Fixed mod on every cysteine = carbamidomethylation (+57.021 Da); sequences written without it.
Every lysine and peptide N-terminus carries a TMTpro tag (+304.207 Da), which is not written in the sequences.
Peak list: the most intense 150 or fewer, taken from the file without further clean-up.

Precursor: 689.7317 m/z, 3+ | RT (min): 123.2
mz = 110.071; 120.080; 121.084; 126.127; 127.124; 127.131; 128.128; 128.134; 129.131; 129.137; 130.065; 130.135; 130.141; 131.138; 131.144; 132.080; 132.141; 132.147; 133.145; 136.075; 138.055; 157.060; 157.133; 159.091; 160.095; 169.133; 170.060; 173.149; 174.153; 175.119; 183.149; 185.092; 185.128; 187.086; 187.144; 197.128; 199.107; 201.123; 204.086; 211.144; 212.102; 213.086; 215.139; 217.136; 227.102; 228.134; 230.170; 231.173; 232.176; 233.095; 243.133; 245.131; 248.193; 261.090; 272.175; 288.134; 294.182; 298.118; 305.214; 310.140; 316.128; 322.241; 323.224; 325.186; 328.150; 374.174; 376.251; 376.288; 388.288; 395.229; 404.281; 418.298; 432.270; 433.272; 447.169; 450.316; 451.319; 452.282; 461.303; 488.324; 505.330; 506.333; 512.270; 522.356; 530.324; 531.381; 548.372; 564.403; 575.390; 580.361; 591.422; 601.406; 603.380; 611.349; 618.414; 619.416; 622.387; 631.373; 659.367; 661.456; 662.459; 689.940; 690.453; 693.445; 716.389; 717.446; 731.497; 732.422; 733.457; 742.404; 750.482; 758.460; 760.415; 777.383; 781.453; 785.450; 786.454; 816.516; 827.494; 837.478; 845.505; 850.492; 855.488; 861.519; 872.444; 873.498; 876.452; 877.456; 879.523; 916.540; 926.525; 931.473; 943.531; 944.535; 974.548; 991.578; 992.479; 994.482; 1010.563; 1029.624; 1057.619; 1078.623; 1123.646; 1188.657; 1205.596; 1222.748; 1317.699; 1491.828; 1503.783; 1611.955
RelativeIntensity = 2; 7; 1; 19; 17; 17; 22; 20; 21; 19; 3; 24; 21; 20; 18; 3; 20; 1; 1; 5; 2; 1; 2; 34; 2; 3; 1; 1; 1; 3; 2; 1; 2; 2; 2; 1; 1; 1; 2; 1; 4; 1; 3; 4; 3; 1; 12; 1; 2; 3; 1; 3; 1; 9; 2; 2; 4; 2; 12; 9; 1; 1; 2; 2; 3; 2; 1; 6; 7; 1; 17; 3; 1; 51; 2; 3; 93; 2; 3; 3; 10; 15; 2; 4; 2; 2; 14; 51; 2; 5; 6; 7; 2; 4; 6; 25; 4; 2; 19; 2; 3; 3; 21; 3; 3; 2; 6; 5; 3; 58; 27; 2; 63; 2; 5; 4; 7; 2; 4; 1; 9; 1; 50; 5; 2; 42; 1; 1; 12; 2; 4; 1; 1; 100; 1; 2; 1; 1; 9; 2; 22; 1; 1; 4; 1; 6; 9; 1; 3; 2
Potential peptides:
* QPETLAIMEWLK | secure
Modified residues: only the fixed ones | Chemical formula: C83[13C]14H157N17[15N]4O25S | Share of listed intensity explained: 76% | Backbone bonds with an ion: 11 of 11
Marked peaks: 126.127 -> tag reporter; 127.124 -> tag reporter; 127.131 -> tag reporter; 128.128 -> tag reporter; 128.134 -> tag reporter; 129.131 -> tag reporter; 129.137 -> tag reporter; 130.135 -> tag reporter; 130.141 -> tag reporter; 131.138 -> tag reporter; 131.144 -> tag reporter; 132.141 -> tag reporter; 132.147 -> tag reporter; 133.145 -> tag reporter; 157.133 -> int LA-CO; 159.091 -> W immonium; 160.095 -> W immonium isotope; 185.128 -> int LA; 187.144 -> int TL-CO; 197.128 -> int TL-H2O; 199.107 -> int PE-CO; 215.139 -> int TL; 217.136 -> int IM-CO; 227.102 -> int PE; 233.095 -> int ME-CO; 245.131 -> int IM; 261.090 -> int ME; 288.134 -> int EW-CO; 298.118 -> int EW-H2O; 305.214 -> whole tag; 310.140 -> int PET-H2O; 316.128 -> int EW; 328.150 -> int PET; 374.174 -> int IME; 433.272 -> b1; 447.169 -> int MEW; 451.319 -> y1; 512.270 -> int PETLA; 530.324 -> b2; 564.403 -> y2; 631.373 -> a3; 659.367 -> b3; 732.422 -> a4; 733.457 -> y3-NH3; 742.404 -> b4-H2O; 750.482 -> y3; 760.415 -> b4; 845.505 -> a5; 855.488 -> b5-H2O; 861.519 -> y4-H2O; 873.498 -> b5; 879.523 -> y4; 916.540 -> a6; 926.525 -> b6-H2O; 944.535 -> b6; 1010.563 -> y5; 1029.624 -> a7; 1057.619 -> b7; 1123.646 -> y6; 1188.657 -> b8; 1317.699 -> b9; 1503.783 -> b10

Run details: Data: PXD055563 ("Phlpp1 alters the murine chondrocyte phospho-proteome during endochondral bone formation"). Sampled organism(s): Mus musculus. Sample conditions: material: chondrocytes; extract: total protein (unenriched); fraction: 01. The proteins had been digested by trypsin. MS/MS acquired on Orbitrap Fusion Lumos.